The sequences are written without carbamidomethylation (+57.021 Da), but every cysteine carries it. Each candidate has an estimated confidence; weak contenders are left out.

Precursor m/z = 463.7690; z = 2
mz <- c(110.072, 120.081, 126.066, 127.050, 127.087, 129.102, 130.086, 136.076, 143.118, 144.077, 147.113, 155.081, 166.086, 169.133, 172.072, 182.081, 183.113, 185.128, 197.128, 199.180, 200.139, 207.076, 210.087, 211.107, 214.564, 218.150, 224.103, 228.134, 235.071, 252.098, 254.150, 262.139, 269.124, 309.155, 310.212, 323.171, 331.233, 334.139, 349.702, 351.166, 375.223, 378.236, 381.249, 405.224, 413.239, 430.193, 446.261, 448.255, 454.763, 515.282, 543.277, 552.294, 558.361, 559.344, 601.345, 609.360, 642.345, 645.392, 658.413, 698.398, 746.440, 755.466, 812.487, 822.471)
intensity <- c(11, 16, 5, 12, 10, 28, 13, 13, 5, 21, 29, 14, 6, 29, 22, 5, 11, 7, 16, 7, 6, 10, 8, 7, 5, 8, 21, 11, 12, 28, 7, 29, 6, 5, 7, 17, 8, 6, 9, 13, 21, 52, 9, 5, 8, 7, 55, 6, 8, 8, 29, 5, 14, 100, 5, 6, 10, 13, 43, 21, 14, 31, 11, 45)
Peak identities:
147.113	y1
262.139	y2
375.223	y3
446.261	y4
559.344	y5
658.413	y6
755.466	y7
378.236	y7++
812.487	y8
172.072	b2
269.124	b3
129.102	y1-H2O
130.086	y1-NH3
252.098	b3-NH3
351.166	b4-NH3
144.077	a2
454.763	parent-H2O++
127.087	internal-GP-CO
155.081	internal-GP
169.133	internal-PV-CO
185.128	internal-LA
197.128	internal-PV
254.150	internal-GPV
310.212	internal-PVL
381.249	internal-PVLA
413.239	internal-LALD
609.360	internal-PVLALD
What it could be:
  NGPVLALDK, 99%
PTMs: none
Matched intensity: 61%
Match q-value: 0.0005
Cleavage: one end was not made by the enzyme

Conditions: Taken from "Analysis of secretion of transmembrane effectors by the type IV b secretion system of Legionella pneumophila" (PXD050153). Organism(s): Legionella pneumophila. The study asks how transmembrane-domain effectors of Legionella pneumophila are secreted by the type IVb (Dot/Icm) secretion system. Bacterial crude membranes were separated on a sucrose density gradient into 12 fractions, and fractions were analysed by in-gel digestion and LC-MS/MS to profile effector localisation. Some inner membrane samples were urea-extracted before analysis. Digest: trypsin. Instrument: Q Exactive, HCD.